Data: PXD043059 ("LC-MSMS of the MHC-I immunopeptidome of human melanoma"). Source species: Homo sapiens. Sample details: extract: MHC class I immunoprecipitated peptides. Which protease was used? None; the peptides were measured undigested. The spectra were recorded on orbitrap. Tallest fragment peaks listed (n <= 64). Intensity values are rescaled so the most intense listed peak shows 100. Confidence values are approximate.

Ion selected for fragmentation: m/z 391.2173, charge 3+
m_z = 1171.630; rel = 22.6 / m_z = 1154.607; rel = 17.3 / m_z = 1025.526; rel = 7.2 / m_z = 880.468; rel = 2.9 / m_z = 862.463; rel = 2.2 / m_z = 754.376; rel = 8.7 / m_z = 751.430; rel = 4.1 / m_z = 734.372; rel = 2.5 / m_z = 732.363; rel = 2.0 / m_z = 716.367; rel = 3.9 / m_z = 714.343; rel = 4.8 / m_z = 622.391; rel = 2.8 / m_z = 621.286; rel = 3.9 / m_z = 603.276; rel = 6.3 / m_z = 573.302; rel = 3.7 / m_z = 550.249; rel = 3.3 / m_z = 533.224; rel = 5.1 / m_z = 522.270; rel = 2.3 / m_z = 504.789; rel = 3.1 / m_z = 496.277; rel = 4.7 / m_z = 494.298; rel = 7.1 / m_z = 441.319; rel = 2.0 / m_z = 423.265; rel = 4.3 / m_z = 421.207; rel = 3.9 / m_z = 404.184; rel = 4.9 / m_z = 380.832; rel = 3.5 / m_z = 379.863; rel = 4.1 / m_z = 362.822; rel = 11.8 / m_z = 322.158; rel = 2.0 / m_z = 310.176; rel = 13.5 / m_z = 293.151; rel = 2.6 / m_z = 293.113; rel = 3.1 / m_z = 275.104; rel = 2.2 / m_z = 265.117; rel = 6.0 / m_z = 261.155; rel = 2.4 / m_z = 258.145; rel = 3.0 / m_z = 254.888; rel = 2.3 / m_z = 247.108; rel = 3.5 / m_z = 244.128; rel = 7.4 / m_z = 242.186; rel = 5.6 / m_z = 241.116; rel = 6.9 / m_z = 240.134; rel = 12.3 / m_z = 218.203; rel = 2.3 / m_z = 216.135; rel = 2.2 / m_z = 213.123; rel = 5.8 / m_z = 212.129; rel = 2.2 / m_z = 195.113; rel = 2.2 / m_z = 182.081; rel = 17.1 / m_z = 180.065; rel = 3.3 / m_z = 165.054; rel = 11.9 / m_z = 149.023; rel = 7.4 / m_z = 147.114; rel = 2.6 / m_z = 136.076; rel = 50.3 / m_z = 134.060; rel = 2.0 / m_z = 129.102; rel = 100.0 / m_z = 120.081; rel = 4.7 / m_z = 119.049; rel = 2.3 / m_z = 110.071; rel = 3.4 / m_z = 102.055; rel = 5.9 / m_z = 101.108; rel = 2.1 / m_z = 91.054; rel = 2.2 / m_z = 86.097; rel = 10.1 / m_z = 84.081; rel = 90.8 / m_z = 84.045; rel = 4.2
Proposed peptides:
#1 KEYEKALKY (confidence 99%)
PTMs: none
Formula: C55H86N12O16
Theoretical neutral mass: 1170.6285 Da
Explained intensity: 52%
Cleavages seen: 8 of 8
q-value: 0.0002
Species: Homo sapiens
Precursor neutral mass: 1170.630 Da
Stretches of unproven order: none
Peak annotations: [(84.05, "imm(E-H2O)"), (84.08, "imm(K-NH3)"), (86.10, "imm(L/I)"), (101.11, "a1+"), (102.06, "imm(E)"), (136.08, "imm(Y)"), (182.08, "y1+"), (240.13, "b2-H2O+"), (241.12, "b2-NH3+"), (258.15, "b2+"), (293.15, "y2-NH3+"), (310.18, "y2+"), (404.18, "b3-NH3+"), (421.21, "b3+"), (423.27, "y3+"), (441.32, "KALK internal"), (494.30, "y4+"), (522.27, "y8++"), (533.22, "b4-NH3+"), (550.25, "b4+"), (622.39, "y5+"), (732.36, "b6-NH3+"), (751.43, "y6+"), (862.46, "b7+"), (1025.53, "y8-H2O+"), (1171.63, "prec+")]